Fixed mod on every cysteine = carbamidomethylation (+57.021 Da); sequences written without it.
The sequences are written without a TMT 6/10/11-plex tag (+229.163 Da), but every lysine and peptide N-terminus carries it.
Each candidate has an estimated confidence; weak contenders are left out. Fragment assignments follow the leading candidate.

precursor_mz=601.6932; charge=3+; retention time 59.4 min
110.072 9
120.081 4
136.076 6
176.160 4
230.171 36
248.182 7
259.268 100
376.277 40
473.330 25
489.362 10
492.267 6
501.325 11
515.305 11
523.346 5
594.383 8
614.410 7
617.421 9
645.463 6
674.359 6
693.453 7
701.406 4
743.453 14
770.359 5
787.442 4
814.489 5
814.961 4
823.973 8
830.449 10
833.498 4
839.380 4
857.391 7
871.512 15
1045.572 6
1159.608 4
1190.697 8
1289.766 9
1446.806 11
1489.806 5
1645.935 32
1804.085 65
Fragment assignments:
376.277 y(1) +K
489.362 y(2) +L
617.421 y(4) +GA
833.498 y(6) +SE
501.325 b(3) +TAV
614.410 b(4) +I
743.453 b(5) +E
814.489 b(6) +A
871.512 b(7) +G
473.330 a(3)
230.171 tag ion
Candidate sequences: {"TAVIEAGVSEGALK": "very strong, 99%"}
Molecular formula: C74[13C]8H141N17[15N]2O25; Calculated mass: 1802.0555 Da; Error: +1.3 ppm; Share of listed intensity explained: 32%; Bonds covered: 9 of 13; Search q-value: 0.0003; Protein's organism: Bacillus subtilis; Residues the ladder does not order: T1-V3, S9-E10, G11-A12

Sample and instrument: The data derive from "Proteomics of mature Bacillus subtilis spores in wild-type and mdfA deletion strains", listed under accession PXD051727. Taxon: Bacillus subtilis PY79. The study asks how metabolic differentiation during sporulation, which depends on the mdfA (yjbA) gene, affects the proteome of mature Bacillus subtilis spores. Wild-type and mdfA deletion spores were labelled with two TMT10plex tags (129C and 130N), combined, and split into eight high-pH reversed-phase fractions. Peptides were generated by digestion with trypsin. Acquired on Orbitrap Fusion.